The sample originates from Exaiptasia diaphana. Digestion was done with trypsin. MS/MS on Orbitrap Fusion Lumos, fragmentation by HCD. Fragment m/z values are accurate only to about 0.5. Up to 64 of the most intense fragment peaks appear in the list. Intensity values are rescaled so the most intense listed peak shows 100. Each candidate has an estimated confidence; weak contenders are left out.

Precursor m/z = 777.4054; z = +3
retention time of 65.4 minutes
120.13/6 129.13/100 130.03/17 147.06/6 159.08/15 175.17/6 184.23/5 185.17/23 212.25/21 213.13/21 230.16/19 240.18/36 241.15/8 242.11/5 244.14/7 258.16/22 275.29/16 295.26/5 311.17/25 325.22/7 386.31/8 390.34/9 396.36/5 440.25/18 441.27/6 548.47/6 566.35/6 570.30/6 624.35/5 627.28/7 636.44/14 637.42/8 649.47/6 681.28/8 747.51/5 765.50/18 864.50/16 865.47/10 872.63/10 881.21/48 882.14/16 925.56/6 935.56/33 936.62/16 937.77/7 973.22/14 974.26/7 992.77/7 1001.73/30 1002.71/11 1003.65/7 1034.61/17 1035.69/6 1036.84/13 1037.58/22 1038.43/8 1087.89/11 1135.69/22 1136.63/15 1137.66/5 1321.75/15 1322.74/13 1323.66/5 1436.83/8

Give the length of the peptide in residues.
21 residues in total.

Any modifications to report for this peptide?
Reportable modification: yes; carbamidomethylation on the N-terminus.

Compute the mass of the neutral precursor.
2329.194 Da, found by subtracting 1.00728 from the m/z and multiplying the difference by 3.

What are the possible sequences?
{"(+57.02)-VTAGPSPNLDWTVAVEFVDKK": "85%"}

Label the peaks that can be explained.
147.06 is y1 | 275.29 is y2 | 390.34 is y3 | 636.44 is y5 | 765.50 is y6 | 864.50 is y7 | 935.56 is y8 | 1034.61 is y9 | 1135.69 is y10 | 1321.75 is y11 | 1436.83 is y12 | 881.21 is y15++ | 973.22 is y17++ | 1001.73 is y18++ | 1087.89 is y20++ | 258.16 is b2 | 386.31 is b4 | 570.30 is b6 | 747.51 is y6-H2O | 992.77 is y18-H2O++ | 240.18 is b2-H2O | 311.17 is b3-H2O | 230.16 is a2 | 129.13 is a1 or y1-H2O | 120.13 is imm F | 159.08 is imm W | 865.47 is y7 iso1 | 936.62 is y8 iso1 | 1035.69 is y9 iso1 | 1136.63 is y10 iso1 | 1322.74 is y11 iso1

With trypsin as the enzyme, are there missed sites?
missed=1; after K20.

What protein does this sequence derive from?
Uncharacterized protein (A0A913XLF7), residues 127 to 147.